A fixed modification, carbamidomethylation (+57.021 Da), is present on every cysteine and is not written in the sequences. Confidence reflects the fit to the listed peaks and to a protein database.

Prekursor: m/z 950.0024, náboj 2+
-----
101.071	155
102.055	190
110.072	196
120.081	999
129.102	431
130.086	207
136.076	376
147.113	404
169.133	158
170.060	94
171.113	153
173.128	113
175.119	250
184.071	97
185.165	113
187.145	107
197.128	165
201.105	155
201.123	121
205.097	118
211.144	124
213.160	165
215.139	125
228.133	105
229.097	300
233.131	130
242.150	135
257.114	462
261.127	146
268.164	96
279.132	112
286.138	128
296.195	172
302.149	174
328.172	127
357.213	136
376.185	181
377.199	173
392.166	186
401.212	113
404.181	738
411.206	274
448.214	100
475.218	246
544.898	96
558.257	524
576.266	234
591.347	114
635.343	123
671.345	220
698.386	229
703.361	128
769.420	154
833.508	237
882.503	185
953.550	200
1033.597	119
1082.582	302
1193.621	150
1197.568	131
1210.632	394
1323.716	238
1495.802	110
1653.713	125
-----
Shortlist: {"[Formyl]-VEFATLQEALAHALTEK": "90%"}
Modified residues: formylation on the N-terminus; Molecular formula: C85H135N21O28; Monoisotopic mass: 1897.9785 Da; Precursor mass error: +6.2 ppm; Share of listed intensity explained: 59%; Backbone bonds with an ion: 12 of 16; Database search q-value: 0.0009; Source protein: Nuclear mitotic apparatus protein 1 (NUMA1, Q14980); Protein positions: 1043-1059; Organism: Homo sapiens; Observed mass: 1897.990 Da; Stretches of unproven order: V1-E2, H12-L14, T15-E16
Identified fragments:
101.071	imm(Q)
102.055	imm(E)
110.072	imm(H)
120.081	imm(F)
129.102	y1-H2O
130.086	y1-NH3
147.113	y1
187.145	int(TL-CO)
197.128	int(TL-H2O)
215.139	int(TL)
242.150	int(LQ)
257.114	b2
376.185	a3
377.199	y3
404.181	b3
475.218	b4
558.257	b5-H2O
576.266	b5
671.345	b6-H2O
698.386	y6
769.420	y7
882.503	y8
953.550	y9
1082.582	y10
1193.621	y11-NH3
1210.632	y11
1323.716	y12
1495.802	y14

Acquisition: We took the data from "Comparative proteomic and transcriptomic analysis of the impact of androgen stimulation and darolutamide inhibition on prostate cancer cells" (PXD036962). Sample species: Homo sapiens. Recorded for this sample: strain: VCaP; material: prostate cancer cell line. The protease here was trypsin. Instrument = Q Exactive Plus; fragmentation = HCD.